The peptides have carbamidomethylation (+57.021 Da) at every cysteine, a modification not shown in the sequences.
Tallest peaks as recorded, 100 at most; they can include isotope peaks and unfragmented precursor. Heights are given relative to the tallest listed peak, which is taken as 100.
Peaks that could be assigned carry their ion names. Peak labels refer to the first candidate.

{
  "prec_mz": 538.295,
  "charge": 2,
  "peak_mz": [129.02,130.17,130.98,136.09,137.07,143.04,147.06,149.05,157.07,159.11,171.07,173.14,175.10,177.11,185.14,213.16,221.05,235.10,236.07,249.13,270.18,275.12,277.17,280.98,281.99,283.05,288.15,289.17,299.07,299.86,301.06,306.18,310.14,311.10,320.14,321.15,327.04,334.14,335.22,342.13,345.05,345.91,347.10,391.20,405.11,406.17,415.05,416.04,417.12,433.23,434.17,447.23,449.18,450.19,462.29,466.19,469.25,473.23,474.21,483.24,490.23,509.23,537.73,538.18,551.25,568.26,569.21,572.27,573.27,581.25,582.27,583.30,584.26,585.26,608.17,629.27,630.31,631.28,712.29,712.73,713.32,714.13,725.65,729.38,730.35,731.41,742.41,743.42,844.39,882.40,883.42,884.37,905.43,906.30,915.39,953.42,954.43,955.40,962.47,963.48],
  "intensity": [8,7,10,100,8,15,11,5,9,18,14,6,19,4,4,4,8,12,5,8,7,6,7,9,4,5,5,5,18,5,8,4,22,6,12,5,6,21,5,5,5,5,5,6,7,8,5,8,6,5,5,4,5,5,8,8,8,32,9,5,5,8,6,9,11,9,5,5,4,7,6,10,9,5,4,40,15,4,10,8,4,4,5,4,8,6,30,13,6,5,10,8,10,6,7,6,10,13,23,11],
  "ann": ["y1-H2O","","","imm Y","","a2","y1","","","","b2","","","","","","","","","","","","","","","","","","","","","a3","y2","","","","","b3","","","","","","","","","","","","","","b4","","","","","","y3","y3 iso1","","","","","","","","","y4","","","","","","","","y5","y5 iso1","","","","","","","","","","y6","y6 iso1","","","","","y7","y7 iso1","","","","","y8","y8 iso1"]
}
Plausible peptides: {"LGYLGVYYK": "99%"}
Monoisotopic mass: 1074.5750 Da | Intensity explained: 41% | Bonds covered: 8 of 8 | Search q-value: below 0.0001 | Source protein: Circadian clock oscillator protein KaiA (Tery_3803, Q10Y26) | Protein positions: 205-213 | Taxon: Trichodesmium erythraeum | Measured neutral mass: 1074.575 Da | Residues whose order the peaks leave open: none

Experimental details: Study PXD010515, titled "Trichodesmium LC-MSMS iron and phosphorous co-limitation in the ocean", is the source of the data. Taxonomy: Trichodesmium erythraeum IMS101. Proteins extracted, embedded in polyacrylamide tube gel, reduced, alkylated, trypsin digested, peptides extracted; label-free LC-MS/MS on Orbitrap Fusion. Recorded for this sample: strain: IMS101. Digest: trypsin. Measurements were performed with Orbitrap Fusion as the instrument. Fragment masses are of low resolution, good to about 0.5 m/z.